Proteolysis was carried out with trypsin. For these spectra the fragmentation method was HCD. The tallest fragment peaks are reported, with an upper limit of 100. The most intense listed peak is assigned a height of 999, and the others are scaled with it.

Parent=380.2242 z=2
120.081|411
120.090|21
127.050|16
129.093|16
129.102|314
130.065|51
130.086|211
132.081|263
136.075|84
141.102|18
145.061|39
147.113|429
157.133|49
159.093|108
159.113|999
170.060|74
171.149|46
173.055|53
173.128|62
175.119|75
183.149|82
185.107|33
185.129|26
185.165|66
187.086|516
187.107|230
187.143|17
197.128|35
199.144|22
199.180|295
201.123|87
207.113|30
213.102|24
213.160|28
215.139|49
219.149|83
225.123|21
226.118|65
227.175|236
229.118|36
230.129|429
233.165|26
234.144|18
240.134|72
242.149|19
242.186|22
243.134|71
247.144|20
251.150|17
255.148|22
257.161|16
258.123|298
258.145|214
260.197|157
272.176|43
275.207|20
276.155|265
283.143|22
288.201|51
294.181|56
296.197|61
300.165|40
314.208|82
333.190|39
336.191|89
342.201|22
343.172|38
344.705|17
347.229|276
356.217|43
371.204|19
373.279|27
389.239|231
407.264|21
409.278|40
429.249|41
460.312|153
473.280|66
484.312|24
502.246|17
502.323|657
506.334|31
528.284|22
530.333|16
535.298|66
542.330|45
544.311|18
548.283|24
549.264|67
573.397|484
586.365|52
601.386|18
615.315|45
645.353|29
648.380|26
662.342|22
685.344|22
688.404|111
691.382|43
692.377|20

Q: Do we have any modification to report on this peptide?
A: No, none to report.

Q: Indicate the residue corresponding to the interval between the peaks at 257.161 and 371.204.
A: Between the peaks lies a gap of 114.043, matching asparagine (N), for which the residue mass is 114.043.

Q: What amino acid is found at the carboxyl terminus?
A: Lysine, symbol K.

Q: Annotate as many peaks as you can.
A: 129.102 -> y1-H2O; 130.086 -> y1-NH3; 147.113 -> y1; 240.134 -> b3-NH3; 257.161 -> b3; 258.145 -> y2-H2O; 276.155 -> y2; 336.191 -> y6-NH3++; 344.705 -> y6++; 371.204 -> b4; 389.239 -> y3; 688.404 -> y6

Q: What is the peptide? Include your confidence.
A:
1) AKGNLEK, 95%

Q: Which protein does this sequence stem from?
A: Myosin-2 (MYH2, Q9UKX2), residues 1247 to 1253 (shared; other genes: 2).

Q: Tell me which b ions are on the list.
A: b3 and b4.